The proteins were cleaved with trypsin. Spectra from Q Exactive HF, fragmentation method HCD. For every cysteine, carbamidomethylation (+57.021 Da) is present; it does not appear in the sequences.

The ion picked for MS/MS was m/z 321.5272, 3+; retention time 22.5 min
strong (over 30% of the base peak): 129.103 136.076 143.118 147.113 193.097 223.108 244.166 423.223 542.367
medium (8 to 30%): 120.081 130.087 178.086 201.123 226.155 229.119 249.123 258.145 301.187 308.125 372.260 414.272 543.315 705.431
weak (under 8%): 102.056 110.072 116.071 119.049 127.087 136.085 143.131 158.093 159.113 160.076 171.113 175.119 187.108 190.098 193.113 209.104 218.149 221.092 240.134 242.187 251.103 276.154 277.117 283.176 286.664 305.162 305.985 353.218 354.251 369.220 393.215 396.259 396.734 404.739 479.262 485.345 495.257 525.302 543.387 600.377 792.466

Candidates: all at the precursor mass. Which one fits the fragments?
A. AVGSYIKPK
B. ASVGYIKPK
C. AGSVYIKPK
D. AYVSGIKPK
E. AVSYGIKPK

E
The matched b and y ions number 7 for A, 7 for B, 4 for C, 5 for D and 11 for E.

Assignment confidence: 99%
Annotation:
m/z 129.103: y1-H2O
m/z 130.087: y1-NH3
m/z 136.076: Y immonium
m/z 143.118: a2
m/z 147.113: y1
m/z 171.113: b2
m/z 226.155: y2-H2O
m/z 240.134: b3-H2O
m/z 244.166: y2
m/z 258.145: b3
m/z 308.125: SYG internal
m/z 353.218: y6++
m/z 354.251: y3-H2O
m/z 372.260: y3
m/z 396.259: GIKP internal
m/z 396.734: y7++
m/z 485.345: y4
m/z 542.367: y5
m/z 705.431: y6
m/z 792.466: y7